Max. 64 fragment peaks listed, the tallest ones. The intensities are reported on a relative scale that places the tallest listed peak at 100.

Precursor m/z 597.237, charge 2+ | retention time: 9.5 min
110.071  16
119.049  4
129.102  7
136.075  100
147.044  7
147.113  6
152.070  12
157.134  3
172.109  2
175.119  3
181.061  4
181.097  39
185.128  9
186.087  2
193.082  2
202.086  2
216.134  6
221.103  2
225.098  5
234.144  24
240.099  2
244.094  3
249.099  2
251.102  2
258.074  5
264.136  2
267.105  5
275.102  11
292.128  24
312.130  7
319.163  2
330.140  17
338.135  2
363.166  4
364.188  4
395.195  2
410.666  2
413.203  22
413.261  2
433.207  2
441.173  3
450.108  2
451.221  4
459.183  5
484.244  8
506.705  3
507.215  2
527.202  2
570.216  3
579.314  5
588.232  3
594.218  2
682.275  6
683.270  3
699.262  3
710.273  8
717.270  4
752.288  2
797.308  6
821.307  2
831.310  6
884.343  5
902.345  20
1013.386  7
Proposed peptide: YQANEEEHSS (near certain)
PTMs: none
Formula: C48H68N14O22
Calculated monoisotopic mass: 1192.4633 Da
Explained intensity: 52%
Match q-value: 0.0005
Measured neutral mass: 1192.459 Da
Peak assignments: H immonium (110.071); Y immonium (136.075); int AN (186.087); y2 (193.082); int HS (225.098); int NE (244.094); a2 (264.136); b2-17 (275.102); b2 (292.128); y3-18 (312.130); y3 (330.140); b3 (363.166); y4-18 (441.173); y4 (459.183); y9-18(2+) (506.705); y5-18 (570.216); y5 (588.232); y6-18 (699.262); y6 (717.270); y7 (831.310); y8-18 (884.343); y8 (902.345); y9-17 (1013.386)

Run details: Enzymatic digestion was performed using trypsin. The peptide ions were fragmented by HCD; the mass spectrometer was Q Exactive.